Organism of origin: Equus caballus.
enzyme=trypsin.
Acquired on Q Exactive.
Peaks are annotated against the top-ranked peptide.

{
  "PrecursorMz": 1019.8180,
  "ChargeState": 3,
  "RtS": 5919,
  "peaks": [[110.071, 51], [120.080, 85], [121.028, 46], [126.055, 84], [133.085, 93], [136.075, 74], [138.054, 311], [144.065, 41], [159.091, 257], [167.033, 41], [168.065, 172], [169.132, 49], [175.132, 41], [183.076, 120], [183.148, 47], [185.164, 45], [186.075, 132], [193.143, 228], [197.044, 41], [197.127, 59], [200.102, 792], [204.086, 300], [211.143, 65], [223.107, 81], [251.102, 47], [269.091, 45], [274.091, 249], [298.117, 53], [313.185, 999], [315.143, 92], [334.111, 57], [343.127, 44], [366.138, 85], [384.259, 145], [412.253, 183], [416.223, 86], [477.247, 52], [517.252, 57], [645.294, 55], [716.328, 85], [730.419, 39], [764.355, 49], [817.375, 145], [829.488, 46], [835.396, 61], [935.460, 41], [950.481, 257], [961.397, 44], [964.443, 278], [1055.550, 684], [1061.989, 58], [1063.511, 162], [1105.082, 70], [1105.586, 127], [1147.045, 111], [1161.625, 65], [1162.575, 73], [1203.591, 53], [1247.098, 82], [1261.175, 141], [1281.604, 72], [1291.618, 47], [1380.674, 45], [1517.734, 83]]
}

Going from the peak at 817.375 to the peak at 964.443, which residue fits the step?
The gap equals 147.068 and corresponds to phenylalanine (F), which has a residue mass of 147.068.

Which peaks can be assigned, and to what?
110.07 → imm H
120.08 → imm F
136.08 → imm Y
159.09 → imm W
200.10 → y4-NH3++
223.11 → a2
251.10 → b2
416.22 → y4
645.29 → y6
716.33 → y7
817.38 → y8
935.46 → b8
964.44 → y9
1061.99 → y19++
1063.51 → y10
1147.05 → y21++
1162.58 → y11
1203.59 → y22++
1247.10 → y23++
1291.62 → y12

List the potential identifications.
SYWQSLGISPFHEYAEVVFTANDSGPR
Probability: 99%